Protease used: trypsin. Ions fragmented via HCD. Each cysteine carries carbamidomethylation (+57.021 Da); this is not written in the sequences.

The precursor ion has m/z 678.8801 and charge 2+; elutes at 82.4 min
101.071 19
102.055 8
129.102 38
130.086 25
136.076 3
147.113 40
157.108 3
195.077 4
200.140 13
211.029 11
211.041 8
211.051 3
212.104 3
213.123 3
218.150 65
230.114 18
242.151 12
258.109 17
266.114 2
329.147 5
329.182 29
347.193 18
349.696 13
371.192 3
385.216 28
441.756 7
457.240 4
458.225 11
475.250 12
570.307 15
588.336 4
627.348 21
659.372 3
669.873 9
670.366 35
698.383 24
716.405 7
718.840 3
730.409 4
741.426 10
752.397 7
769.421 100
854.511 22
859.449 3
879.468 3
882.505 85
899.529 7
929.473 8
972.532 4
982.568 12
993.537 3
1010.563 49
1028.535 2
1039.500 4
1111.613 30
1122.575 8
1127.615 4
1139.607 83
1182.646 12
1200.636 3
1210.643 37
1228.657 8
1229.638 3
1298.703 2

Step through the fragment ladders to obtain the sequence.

Neutral precursor mass: 1355.746 Da, from m/z 678.8801 at charge 2+.

The y series is read from the C-terminus and starts from water plus a proton (19.018):
y1 147.113: +128.095 = K
y2 218.150: +71.037 = A
y3 347.193: +129.043 = maybe E
y4 475.250: +128.057 = Q
y5 588.336: +113.086 = L/I
y6 659.372: +71.036 = A
y7 730.409: +71.037 = A
y8 859.449: +129.040 = E
y9 972.532: +113.083 = L/I
Final y -> MH+: 384.22 = a gap (residues unknown)

Stepping through the b ions from the N-terminus, beginning from a proton (1.007):
b 385.216: +384.209 = a gap (residues unknown)
b 627.348: +242.132 = a gap (could be E + L/I, or K + N, in either order)
b 698.383: +71.035 = A
b 769.421: +71.038 = A
b 882.505: +113.084 = L/I
b 1010.563: +128.058 = Q
b 1139.607: +129.044 = maybe E
b 1210.643: +71.036 = A
Delta (MH+ - H2O - last b): 128.10 = K

Combined: [384.209 Da]LEAALQ[129.044 Da]AK. These steps give only the mass of each gap. Mass does not tell L from I, so L stands for either.

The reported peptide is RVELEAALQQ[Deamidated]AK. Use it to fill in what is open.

384.209: RVE, 384.212 by calculation
129.044: Q[Deamidated], 129.043 by calculation
Whole peptide: calculated 1355.741 Da, measured 1355.746.

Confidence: 99%
What each peak is: immonium Q = 101.071, immonium E = 102.055, y1-H2O = 129.102, y1-NH3 = 130.086, y1 = 147.113, y2-H2O = 200.140, y2 = 218.150, int QQ[Deamidated]-CO = 230.114, int LQ = 242.151, int QQ[Deamidated] = 258.109, int QQ[Deamidated]A = 329.147, y3-H2O = 329.182, y3 = 347.193, b6^2 = 349.696, int LQQ[Deamidated] = 371.192, b3 = 385.216, b8^2 = 441.756, y4-H2O = 457.240, y4-NH3 = 458.225, y4 = 475.250, b10^2 = 570.307, y5 = 588.336, b5 = 627.348, y6 = 659.372, precursor-H2O^2 = 669.873, precursor-NH3^2 = 670.366, b6 = 698.383, y7 = 730.409, a7 = 741.426, b7-NH3 = 752.397, b7 = 769.421, a8 = 854.511, y8 = 859.449, b8 = 882.505, y9 = 972.532, a9 = 982.568, b9-NH3 = 993.537, b9 = 1010.563, a10 = 1111.613, b10-NH3 = 1122.575, b10 = 1139.607, y11-H2O = 1182.646, b11 = 1210.643